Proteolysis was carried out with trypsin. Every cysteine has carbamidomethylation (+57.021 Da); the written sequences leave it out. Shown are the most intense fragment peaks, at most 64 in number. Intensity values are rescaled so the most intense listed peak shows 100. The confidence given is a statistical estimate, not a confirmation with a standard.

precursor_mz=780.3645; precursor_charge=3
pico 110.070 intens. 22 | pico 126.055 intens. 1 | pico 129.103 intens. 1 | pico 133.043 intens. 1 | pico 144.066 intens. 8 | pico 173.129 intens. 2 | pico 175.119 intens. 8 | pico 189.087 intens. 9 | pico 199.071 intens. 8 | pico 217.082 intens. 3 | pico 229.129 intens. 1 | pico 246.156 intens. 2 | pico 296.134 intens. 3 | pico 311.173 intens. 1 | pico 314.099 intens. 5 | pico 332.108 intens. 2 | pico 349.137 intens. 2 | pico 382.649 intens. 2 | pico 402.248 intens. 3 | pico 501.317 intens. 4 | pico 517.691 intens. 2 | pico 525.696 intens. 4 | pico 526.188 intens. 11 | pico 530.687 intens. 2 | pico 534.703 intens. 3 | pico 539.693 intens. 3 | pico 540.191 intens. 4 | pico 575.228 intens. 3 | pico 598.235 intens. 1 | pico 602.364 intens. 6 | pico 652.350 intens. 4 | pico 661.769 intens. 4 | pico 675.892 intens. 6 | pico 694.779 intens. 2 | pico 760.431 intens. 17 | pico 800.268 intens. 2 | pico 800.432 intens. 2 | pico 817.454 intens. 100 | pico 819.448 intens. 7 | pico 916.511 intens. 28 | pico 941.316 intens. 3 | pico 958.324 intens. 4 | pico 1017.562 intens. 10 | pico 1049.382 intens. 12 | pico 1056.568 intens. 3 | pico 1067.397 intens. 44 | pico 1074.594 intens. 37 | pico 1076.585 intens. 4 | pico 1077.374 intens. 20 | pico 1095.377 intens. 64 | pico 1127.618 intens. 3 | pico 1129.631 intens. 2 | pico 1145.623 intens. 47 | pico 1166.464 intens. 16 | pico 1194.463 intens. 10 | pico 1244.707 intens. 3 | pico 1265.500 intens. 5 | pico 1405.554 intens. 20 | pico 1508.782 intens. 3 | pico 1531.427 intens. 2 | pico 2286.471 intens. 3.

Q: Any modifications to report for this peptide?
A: No, none.

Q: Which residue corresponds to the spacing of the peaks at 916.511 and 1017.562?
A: Delta = 101.051; match: threonine (T) (residue mass 101.048).

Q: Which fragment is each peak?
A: [(175.119, "y1 +R"), (246.156, "y2 +A"), (402.248, "y4 +GV"), (501.317, "y5 +V"), (602.364, "y6 +T"), (760.431, "y8 +GT"), (817.454, "y9 +G"), (916.511, "y10 +V"), (1017.562, "y11 +T"), (1074.594, "y12 +G"), (1145.623, "y13 +A"), (1244.707, "y14 +V"), (217.082, "b2 +DT"), (332.108, "b3 +D"), (800.268, "b7"), (958.324, "b9 +GT"), (1095.377, "b10 +H"), (1194.463, "b11 +V"), (1265.500, "b12 +A"), (661.769, "b13²⁺ +G"), (229.129, "y2-NH3"), (800.432, "y9-NH3"), (1056.568, "y12-H2O"), (1127.618, "y13-H2O"), (199.071, "b2-H2O"), (314.099, "b3-H2O"), (941.316, "b9-NH3"), (1077.374, "b10-H2O"), (539.693, "b10-NH3²⁺"), (1405.554, "b14-H2O"), (189.087, "a2"), (1067.397, "a10"), (1166.464, "a11"), (296.134, "internal HGT"), (110.070, "imm(H)"), (133.043, "imm(C(cam))")]

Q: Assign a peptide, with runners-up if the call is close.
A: DTDCNGHGTHVAGTVGGTTVGVAR (prob. 0.99)

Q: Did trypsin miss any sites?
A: Zero missed sites.

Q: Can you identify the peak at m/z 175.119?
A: At m/z 175.119: y1, corresponding to the last residue (R), charge 1+.